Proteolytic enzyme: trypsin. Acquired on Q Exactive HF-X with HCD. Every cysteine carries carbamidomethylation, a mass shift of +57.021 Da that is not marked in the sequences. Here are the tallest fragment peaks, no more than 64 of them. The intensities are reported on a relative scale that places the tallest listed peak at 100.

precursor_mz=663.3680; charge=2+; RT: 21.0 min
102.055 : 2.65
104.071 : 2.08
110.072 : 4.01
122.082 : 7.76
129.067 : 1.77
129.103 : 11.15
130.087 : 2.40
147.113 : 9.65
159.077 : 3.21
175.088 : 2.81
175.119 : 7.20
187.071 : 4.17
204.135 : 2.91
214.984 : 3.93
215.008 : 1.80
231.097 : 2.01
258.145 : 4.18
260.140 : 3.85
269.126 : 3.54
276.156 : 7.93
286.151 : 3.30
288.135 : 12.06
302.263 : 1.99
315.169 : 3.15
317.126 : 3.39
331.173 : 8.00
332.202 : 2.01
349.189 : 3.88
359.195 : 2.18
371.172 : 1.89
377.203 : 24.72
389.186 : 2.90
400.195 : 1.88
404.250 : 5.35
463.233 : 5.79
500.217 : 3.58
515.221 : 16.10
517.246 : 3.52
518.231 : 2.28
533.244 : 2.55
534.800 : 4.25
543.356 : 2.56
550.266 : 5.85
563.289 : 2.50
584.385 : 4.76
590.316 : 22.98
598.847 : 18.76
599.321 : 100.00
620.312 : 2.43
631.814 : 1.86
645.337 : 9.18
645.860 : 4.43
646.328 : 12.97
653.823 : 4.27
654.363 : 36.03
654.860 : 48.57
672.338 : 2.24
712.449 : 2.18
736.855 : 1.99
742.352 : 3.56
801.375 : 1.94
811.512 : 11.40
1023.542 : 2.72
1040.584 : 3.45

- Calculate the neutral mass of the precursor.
  1324.721 Da, found by subtracting 1.00728 from the m/z and multiplying the difference by 2.

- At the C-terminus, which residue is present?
  K, that is, lysine.

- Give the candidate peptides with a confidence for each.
  ERNDVQPALRK
Estimated probability: 99%

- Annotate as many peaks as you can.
  - a1, 102.055
- y1-H2O, 129.103
- y1-NH3, 130.087
- y1, 147.113
- b2-NH3, 269.126
- b2, 286.151
- b3, 400.195
- b4, 515.221
- y5, 584.385
- b10++, 590.316
- y10++, 598.847
- parent-H2O++, 654.363
- parent-NH3++, 654.860
- y6, 712.449
- b6, 742.352
- y7, 811.512
- y9, 1040.584

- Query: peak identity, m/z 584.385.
  m/z 584.385 is labelled y5, which refers to the last 5 residues (PALRK), charge 1+.

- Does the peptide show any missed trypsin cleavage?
  2, on the C-terminal side of R2 and R10.

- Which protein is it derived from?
  Uncharacterized protein (Esi_0079_0073, D7G6P4), residues 16 to 26.

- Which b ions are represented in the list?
  b2, b3, b4, b6 and b10.